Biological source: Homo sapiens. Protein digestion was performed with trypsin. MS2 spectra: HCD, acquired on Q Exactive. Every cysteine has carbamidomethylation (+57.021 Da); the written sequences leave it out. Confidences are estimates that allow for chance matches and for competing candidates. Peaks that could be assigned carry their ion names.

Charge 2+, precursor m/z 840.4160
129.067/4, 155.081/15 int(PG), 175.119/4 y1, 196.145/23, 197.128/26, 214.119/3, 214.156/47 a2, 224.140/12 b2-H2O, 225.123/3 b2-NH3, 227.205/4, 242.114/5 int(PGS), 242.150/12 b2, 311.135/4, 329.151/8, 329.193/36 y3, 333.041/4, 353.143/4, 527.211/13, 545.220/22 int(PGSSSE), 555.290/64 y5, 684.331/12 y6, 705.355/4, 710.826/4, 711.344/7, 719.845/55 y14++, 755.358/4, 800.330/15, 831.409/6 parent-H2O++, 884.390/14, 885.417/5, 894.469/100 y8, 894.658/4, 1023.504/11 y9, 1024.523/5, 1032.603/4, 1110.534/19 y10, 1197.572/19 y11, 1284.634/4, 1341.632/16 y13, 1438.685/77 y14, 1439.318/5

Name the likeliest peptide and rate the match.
{"QLPGSSSEPLEPEPGR": 0.99}

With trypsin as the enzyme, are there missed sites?
There are none.

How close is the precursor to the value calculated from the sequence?
The calculated m/z equals 840.4154; accordingly, the error equals +0.7 ppm.

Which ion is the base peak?
What appears at m/z 894.469 is y8, namely the last 8 residues (PLEPEPGR), charge 1+.